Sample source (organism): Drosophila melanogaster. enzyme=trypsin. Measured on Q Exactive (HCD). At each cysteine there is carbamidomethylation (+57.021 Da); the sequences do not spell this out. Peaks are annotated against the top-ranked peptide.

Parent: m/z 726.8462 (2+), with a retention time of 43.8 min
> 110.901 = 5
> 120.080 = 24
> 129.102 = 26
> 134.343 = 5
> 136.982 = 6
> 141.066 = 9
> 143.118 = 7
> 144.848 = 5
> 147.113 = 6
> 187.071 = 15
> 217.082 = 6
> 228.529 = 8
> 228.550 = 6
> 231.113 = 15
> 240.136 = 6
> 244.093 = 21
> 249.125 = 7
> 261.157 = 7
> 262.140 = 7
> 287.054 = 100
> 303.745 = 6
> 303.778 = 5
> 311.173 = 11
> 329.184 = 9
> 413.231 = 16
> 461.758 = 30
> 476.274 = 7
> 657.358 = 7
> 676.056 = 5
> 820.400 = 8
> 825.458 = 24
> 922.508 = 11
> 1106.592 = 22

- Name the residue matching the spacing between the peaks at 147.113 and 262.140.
  The interval measures 115.027 and matches aspartate (D), residue mass 115.027.

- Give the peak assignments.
  120.080 = imm(F), 129.102 = y1-H2O, 147.113 = y1, 187.071 = b2, 244.093 = b3, 262.140 = y2, 476.274 = y4, 820.400 = y7

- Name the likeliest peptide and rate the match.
  #1 ADGLFESEQTLDK [0.99]